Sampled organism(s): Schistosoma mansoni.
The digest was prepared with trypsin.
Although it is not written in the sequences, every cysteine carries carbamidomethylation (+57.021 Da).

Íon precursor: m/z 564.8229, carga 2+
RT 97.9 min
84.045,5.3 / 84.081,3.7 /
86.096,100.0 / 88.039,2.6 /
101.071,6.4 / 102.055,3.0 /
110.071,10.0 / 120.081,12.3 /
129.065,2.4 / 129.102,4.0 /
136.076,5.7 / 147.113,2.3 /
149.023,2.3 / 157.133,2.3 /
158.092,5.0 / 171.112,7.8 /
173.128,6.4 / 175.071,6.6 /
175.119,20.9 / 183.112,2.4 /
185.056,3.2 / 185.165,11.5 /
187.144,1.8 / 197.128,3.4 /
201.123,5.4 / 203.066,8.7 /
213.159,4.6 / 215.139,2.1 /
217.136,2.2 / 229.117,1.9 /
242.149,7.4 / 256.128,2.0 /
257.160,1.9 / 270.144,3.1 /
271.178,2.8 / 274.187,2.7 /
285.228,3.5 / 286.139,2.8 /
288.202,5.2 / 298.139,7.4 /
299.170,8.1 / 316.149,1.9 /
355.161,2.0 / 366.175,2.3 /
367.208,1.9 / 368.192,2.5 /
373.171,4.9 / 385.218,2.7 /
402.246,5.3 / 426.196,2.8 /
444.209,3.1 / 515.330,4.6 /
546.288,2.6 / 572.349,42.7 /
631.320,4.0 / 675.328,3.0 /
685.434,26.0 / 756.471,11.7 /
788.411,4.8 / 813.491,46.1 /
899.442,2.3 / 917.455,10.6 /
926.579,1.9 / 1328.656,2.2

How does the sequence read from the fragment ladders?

The precursor at m/z 564.8229 with charge 2+ has a neutral mass of 1127.631 Da.

y fragments, read from the C-terminus, starting with one water and one proton (19.018):
y1 175.119: +156.101 = R
y2 274.187: +99.068 = V
y3 402.246: +128.059 = Q
y4 515.330: +113.084 = L/I
y5 572.349: +57.019 = G
y6 685.434: +113.085 = L/I
y7 756.471: +71.037 = A
y8 813.491: +57.020 = G
y9 926.579: +113.088 = L/I
Gap between the last y ion and the whole peptide (MH+): 202.06 = a gap that could be A + M, or D + S

Start at 1.007 (a proton) and follow the b series from the N-terminus:
b2 203.066: +202.059 = a gap that could be A + M, or D + S
b3 316.149: +113.083 = L/I
b4 373.171: +57.022 = G
b5 444.209: +71.038 = A

Combined: [202.059 Da]LGALGLQVR. These steps give only the mass of each gap. I and L are not distinguished.

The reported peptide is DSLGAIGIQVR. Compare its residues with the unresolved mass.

202.059: DS, 202.059 by calculation
Peptide mass: 1127.630 Da (calculated).

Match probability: 99%
Assignments: 84.05 (Imm-Q-NH3) | 86.10 (Imm-L/I) | 88.04 (a1) | 101.07 (Imm-Q) | 129.07 (internal GA) | 158.09 (y1-NH3) | 171.11 (internal LG) | 173.13 (internal SL-CO) | 175.07 (a2) | 175.12 (y1) | 183.11 (internal SL-H2O) | 185.06 (b2-H2O) | 201.12 (internal SL) | 203.07 (b2) | 242.15 (internal IQ) | 257.16 (y2-NH3) | 274.19 (y2) | 298.14 (b3-H2O) | 299.17 (internal GIQ) | 316.15 (b3) | 355.16 (b4-H2O) | 373.17 (b4) | 385.22 (y3-NH3) | 402.25 (y3) | 426.20 (b5-H2O) | 444.21 (b5) | 515.33 (y4) | 572.35 (y5) | 685.43 (y6) | 756.47 (y7) | 813.49 (y8) | 926.58 (y9)